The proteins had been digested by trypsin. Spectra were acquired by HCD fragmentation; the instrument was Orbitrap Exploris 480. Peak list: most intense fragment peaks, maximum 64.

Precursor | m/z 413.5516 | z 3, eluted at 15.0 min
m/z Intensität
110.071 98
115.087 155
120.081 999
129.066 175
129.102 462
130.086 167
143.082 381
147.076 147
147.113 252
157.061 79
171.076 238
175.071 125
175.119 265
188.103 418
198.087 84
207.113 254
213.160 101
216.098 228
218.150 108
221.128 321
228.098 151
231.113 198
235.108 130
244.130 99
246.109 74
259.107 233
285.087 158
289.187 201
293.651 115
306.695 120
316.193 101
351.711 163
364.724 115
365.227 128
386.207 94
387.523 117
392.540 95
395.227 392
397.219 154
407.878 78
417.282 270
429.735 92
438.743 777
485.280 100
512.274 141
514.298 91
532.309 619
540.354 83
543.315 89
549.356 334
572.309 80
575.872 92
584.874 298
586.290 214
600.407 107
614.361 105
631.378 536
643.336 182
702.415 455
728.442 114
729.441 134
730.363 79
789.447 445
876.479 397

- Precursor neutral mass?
  The calculation (m/z − 1.00728) × 3 returns 1237.633 Da.

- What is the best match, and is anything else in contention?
  NTFSSAVDKAAK
Match probability: 99%
Not ruled out: none found

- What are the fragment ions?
  147.113 is y1, 218.150 is y2, 289.187 is y3, 417.282 is y4, 532.309 is y5, 631.378 is y6, 316.193 is y6++, 702.415 is y7, 351.711 is y7++, 789.447 is y8, 395.227 is y8++, 876.479 is y9, 438.743 is y9++, 512.274 is y10++, 216.098 is b2, 129.102 is y1-H2O, 130.086 is y1-NH3, 514.298 is y5-H2O, 429.735 is y9-H2O++, 198.087 is b2-H2O, 188.103 is a2, 407.878 is precursor-NH3+++, 115.087 is AA-CO internal, 143.082 is AA internal, 147.076 is SS-CO internal, 157.061 is SS-H2O internal, 175.071 is SS internal, 207.113 is FS-CO internal, 228.098 is SSA-H2O internal, 235.108 is FS internal, 244.130 is DK internal, 246.109 is SSA internal, 120.081 is F immonium

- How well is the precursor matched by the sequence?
  +2.2 ppm, based on a calculated m/z of 413.5507.

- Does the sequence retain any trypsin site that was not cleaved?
  It contains 1, located after K9.

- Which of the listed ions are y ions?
  y1, y2, y3, y4, y5, y6, y7, y8, y9 and y10.